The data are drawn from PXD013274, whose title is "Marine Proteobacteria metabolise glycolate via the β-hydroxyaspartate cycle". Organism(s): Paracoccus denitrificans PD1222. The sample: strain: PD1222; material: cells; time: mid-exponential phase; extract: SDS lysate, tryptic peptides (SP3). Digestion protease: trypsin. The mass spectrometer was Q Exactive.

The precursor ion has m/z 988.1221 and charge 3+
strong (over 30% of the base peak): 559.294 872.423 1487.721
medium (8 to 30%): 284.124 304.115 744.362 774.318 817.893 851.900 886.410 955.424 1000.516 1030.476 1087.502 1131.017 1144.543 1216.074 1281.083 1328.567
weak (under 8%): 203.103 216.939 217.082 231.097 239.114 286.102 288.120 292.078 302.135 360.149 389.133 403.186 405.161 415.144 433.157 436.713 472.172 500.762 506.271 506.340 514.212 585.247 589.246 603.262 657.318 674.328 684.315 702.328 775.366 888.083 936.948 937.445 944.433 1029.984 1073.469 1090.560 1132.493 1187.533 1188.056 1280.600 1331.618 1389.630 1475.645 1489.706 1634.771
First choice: VSDTEGLSDWTHFPC(cam)MVKPTDAQGQR
Probability: 0.99
Close rivals: none
Modifications: carbamidomethylation on C15
Elemental formula: C126H192N36O43S2
Precursor mass error: +2.0 ppm
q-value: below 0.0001
Residues whose order the peaks leave open: V1-D3, P14-V17, A22-R26
Peak annotations: 559.294 y5, 674.328 y6, 775.366 y7, 872.423 y8, 436.713 y8++, 1000.516 y9, 500.762 y9++, 1487.721 y13, 744.362 y13++, 1634.771 y14, 817.893 y14++, 886.410 y15++, 936.948 y16++, 1029.984 y17++, 1087.502 y18++, 1131.017 y19++, 1216.074 y21++, 1280.600 y22++, 302.135 b3, 403.186 b4, 589.246 b6, 702.328 b7, 1328.567 b12, 1475.645 b13, 284.124 b3-H2O, 514.212 b5-H2O, 684.315 b7-H2O, 203.103 internal-TE-CO, 217.082 internal-DT, 231.097 internal-TE, 239.114 internal-TH, 286.102 internal-SDT-H2O, 288.120 internal-TEG, 292.078 internal-C(cam)M, 304.115 internal-SDT, 389.133 internal-PC(cam)M, 405.161 internal-FPC(cam), 433.157 internal-SDTE, 937.445 y16++ iso1